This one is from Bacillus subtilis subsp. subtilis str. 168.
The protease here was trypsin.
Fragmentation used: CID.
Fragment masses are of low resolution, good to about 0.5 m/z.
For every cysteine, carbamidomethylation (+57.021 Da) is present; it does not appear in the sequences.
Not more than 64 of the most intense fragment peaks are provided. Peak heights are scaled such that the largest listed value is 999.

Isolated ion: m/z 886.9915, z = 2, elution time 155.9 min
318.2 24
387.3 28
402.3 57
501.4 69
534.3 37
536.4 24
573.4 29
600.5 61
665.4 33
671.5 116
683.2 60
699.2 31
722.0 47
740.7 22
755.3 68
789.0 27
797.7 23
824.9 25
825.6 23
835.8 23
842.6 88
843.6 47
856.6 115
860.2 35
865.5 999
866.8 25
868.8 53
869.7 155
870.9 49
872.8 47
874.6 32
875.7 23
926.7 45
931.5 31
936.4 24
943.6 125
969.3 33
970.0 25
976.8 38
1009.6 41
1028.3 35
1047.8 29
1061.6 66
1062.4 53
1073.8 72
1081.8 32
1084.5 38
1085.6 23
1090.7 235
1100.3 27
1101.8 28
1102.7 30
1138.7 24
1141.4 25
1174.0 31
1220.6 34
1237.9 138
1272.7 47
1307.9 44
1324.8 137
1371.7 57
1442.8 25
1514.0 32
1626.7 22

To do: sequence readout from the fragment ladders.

The precursor sits at m/z 886.9915 with charge 2+, so the neutral mass is 1771.968 Da.

y-ion ladder, read starting at the C-terminus, from H2O plus a proton (19.018):
y ion 402.3: +383.3 = a gap that this step does not resolve
y ion 501.4: +99.1 = V
y ion 600.5: +99.1 = V
y ion 671.5: +71.0 = A
y ion 842.6: +171.1 = a gap consistent with G + N
y ion 943.6: +101.0 = T
y ion 1090.7: +147.1 = F
y ion 1237.9: +147.2 = F
y ion 1324.8: +86.9 = S
Step from the final y ion to the whole peptide (MH+): 448.2 = a gap that this step does not resolve

b series, read from the N-terminus, starting from a proton (1.007):
b ion 318.2: +317.2 = a gap consistent with M + W
b ion 536.4: +218.2 = a gap consistent with A + F, or A + M(+15.99), or M + S
b ion 931.5: +395.1 = a gap that this step does not resolve
b ion 1102.7: +171.2 = a gap consistent with G + N
b ion 1272.7: +170.0 = a gap consistent with A + V, or G + L/I
b ion 1371.7: +99.0 = V
b ion 1442.8: +71.1 = A
Last b -> MH+ - H2O (whole peptide): 312.2 = a gap consistent with R + R

Given the precursor mass, the b ion at 318.2 and the y ion at 1324.8 break bonds that are 131.0 apart: M

Combined: <317.2>MSFFT<171.2>AVVA<312.2>. These steps give only the mass of each gap.

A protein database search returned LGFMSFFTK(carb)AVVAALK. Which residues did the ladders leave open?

LGF weighs 317.174, for the gap of 317.2.
K(carb) weighs 171.101, for the gap of 171.2.
ALK weighs 312.216, for the gap of 312.2.
Calculated mass 1771.969 Da; observed 1771.968 Da.

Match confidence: 0.90
Peak assignments: 402.3 (y4); 501.4 (y5); 600.5 (y6); 671.5 (y7); 842.6 (y8); 943.6 (y9); 1090.7 (y10); 1237.9 (y11); 1324.8 (y12); 318.2 (b3); 536.4 (b5); 931.5 (b8); 1102.7 (b9); 1272.7 (b11); 1371.7 (b12); 1442.8 (b13); 825.6 (y8-NH3); 926.7 (y9-NH3); 1307.9 (y12-NH3); 665.4 (b6-H2O); 1084.5 (b9-H2O); 843.6 (y8 isotope)